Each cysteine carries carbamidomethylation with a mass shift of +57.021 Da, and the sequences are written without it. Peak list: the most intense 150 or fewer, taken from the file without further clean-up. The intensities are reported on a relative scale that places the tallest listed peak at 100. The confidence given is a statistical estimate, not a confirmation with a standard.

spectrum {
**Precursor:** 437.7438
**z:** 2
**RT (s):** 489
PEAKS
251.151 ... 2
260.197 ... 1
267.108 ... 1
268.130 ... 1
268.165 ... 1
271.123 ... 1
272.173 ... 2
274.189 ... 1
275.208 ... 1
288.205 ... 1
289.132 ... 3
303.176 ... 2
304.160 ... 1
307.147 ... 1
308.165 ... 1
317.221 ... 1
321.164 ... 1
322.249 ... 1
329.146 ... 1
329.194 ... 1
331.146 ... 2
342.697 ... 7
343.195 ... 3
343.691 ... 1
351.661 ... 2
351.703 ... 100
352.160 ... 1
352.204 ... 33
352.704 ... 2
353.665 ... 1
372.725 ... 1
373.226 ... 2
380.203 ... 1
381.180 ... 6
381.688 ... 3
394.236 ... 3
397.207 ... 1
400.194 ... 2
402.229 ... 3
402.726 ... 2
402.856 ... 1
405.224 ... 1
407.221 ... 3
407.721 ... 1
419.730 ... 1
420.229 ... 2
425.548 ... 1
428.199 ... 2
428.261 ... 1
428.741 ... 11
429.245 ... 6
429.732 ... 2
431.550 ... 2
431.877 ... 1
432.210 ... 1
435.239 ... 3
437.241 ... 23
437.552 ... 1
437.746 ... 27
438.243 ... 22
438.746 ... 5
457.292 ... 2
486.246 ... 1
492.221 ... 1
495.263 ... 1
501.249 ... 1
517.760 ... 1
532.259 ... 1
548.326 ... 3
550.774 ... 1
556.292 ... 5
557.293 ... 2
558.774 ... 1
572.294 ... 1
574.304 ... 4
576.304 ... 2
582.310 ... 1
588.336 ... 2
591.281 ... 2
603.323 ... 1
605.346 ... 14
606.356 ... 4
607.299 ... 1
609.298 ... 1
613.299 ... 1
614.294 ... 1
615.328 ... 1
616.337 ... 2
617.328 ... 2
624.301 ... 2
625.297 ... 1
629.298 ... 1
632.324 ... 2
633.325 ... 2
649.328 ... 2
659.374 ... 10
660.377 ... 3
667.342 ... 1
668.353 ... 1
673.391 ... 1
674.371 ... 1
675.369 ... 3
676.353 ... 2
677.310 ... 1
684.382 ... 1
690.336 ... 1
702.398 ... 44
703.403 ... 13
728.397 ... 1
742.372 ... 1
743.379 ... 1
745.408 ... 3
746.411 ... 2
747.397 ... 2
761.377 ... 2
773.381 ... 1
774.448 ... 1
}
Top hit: ATPGLCKK
Confidence: 99%
Other possibilities: -
Modified residues: only the fixed ones | Chemical formula: C37H67N11O11S | Intensity explained: 58% | Observed mass: 873.473 Da | Order taken from the database: none
Annotated peaks: 351.70 = y6^2+; 702.40 = y6; 352.20 = y6^2+ isotope; 437.75 = precursor^2+; 605.35 = y5; 703.40 = y6 isotope; 428.74 = precursor-H2O^2+; 429.25 = precursor-H2O^2+ isotope; 556.29 = PGLCK internal; 289.13 = CK internal; 548.33 = y4; 402.23 = y7^2+; 435.24 = y3; 352.70 = y6^2+ 2nd isotope; 428.20 = PGLC internal; 402.73 = y7^2+ isotope; 557.29 = PGLCK internal isotope; 303.18 = y5^2+; 331.15 = GLC internal; 275.21 = y2; 268.17 = PGL internal

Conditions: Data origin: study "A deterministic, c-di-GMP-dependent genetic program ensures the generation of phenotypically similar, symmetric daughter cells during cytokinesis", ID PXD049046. Source organism: Myxococcus xanthus. Conditions of this sample: material: cells; treatment: biotin 100 µM and cephalexin 35 µg/ml; time: 4 h; medium: 1% CTT liquid medium; extract: streptavidin enrichment of biotinylated proteins, on-bead tryptic digest. The proteins underwent trypsin digestion. Instrument: Orbitrap Exploris 480, HCD.